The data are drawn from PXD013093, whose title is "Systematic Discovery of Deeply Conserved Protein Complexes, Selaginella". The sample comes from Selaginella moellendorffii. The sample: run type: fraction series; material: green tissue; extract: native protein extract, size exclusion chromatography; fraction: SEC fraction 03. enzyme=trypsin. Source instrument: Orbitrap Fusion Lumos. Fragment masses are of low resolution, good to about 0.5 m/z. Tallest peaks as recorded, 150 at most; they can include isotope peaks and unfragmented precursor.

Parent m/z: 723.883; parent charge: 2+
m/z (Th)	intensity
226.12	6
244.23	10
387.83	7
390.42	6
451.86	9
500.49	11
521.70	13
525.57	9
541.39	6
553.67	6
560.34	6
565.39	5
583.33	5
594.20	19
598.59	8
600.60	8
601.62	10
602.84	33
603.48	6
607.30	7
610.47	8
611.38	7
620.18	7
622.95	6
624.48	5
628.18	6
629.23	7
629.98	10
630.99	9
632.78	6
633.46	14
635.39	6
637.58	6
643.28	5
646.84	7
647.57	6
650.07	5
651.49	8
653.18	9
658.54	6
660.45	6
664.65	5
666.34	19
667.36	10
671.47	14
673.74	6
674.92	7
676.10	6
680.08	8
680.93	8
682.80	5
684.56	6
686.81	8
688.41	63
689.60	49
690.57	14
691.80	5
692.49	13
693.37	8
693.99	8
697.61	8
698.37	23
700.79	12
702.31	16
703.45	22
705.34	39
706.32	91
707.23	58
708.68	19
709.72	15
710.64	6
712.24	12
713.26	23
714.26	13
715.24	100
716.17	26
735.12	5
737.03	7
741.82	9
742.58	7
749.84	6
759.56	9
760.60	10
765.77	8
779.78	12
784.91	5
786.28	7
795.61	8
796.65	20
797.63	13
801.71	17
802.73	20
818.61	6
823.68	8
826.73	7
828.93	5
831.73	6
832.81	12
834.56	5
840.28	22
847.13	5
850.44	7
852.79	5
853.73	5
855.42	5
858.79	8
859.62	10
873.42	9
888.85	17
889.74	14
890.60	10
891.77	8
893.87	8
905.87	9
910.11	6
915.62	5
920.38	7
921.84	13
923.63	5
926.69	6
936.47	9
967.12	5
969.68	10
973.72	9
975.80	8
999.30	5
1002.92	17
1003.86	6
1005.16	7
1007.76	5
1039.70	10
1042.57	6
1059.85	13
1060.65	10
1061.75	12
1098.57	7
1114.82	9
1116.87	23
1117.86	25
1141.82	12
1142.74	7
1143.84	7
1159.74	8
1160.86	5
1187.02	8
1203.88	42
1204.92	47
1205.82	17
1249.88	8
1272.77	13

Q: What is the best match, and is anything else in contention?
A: NESGGNSISTLVIR
How sure: secure

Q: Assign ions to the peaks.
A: y4 at 500.49, y5 at 601.62, y6 at 688.41, y7 at 801.71, y8 at 888.85, y9 at 1002.92, y10 at 1059.85, y11 at 1116.87, y12 at 1203.88, y12++ at 602.84, b2 at 244.23, b8 at 759.56, b12 at 1159.74, b13 at 1272.77, b6-H2O at 541.39, b12-H2O at 1141.82, parent-H2O++ at 715.24, y9 isotope at 1003.86, b12 isotope at 1160.86